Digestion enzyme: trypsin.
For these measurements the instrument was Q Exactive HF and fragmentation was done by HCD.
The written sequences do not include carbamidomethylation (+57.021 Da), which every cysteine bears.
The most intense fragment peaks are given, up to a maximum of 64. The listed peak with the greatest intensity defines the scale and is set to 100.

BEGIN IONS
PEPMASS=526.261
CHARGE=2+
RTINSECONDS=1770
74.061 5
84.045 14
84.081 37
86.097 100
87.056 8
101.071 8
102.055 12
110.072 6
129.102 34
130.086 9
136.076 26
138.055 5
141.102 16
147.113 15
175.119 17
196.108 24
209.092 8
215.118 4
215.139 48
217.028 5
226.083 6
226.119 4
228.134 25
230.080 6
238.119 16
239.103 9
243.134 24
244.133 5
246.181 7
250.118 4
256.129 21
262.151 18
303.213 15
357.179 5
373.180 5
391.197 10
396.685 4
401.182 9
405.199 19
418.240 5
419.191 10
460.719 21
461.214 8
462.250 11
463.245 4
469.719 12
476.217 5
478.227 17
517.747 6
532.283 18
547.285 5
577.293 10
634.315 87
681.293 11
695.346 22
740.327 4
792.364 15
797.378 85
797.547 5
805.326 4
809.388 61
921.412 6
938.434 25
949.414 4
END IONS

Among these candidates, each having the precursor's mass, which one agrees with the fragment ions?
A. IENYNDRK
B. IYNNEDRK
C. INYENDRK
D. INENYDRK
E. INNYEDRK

Candidate A. Series b and y, matched ions: 11 for A, 7 for B, 8 for C, 8 for D and 7 for E.

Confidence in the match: 99%
Fragment matches: 84.045 imm. E-H2O, 84.081 imm. K-NH3, 86.097 imm. L/I, 87.056 imm. N, 102.055 imm. E, 129.102 y1-H2O, 130.086 y1-NH3, 136.076 imm. Y, 147.113 y1, 215.139 a2, 243.134 b2, 303.213 y2, 357.179 b3, 396.685 y6-NH3++, 405.199 y6++, 418.240 y3, 460.719 y7-H2O++, 469.719 y7++, 517.747 precursor-NH3++, 532.283 y4, 695.346 y5, 792.364 y6-NH3, 809.388 y6, 921.412 y7-NH3, 938.434 y7